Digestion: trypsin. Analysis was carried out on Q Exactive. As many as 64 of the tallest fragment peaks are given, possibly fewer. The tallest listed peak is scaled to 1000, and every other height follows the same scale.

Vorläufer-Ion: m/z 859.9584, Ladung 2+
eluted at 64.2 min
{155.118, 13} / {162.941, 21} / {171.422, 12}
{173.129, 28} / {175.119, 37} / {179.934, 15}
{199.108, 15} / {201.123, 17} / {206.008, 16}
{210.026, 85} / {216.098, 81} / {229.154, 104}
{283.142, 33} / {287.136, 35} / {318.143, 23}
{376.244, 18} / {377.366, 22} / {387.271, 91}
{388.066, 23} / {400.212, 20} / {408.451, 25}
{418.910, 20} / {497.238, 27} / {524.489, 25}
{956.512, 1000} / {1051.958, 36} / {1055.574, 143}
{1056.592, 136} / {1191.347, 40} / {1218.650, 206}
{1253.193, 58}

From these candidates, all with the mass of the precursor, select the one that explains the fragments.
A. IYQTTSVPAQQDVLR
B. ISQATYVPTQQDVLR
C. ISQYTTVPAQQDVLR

B, i.e. ISQATYVPTQQDVLR. b and y ions with a match: 2 for A, 7 for B and 3 for C.

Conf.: 99%
Ions assigned:
173.129  a2
175.119  y1
199.108  internal PT
201.123  b2
216.098  internal SQ
287.136  internal SQA
387.271  y3
400.212  b4
956.512  y8
1055.574  y9
1218.650  y10